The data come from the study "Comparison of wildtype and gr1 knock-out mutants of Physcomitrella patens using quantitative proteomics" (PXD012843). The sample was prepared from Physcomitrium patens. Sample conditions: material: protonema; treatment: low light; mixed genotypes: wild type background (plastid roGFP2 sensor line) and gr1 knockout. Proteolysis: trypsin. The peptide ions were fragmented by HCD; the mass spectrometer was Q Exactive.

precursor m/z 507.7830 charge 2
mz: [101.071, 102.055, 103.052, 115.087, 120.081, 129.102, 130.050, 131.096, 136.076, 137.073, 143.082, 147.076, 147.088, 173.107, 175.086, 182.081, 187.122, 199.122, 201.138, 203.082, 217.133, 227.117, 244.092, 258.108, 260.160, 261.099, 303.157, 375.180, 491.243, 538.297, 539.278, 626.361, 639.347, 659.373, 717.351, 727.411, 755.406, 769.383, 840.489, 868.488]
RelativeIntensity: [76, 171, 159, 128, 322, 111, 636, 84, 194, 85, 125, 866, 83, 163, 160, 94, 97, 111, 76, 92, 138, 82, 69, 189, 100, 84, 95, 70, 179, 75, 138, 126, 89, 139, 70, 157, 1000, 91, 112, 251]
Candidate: SVTPVDRLGA
Conf.: 85%
Precursor mass error: +0.9 ppm
Bond coverage: 3 of 9
Protein match: Uncharacterized protein (PHYPA_027398, A0A2K1IP75)
Location: 580-589
Species: Physcomitrium patens
Stretches of unproven order: S1-T3, P4-R7, G9-A10
Fragment matches: 755.406 b7 | 147.076 y2 | 868.488 b8 | 727.411 y7 | 840.489 a8 | 260.160 y3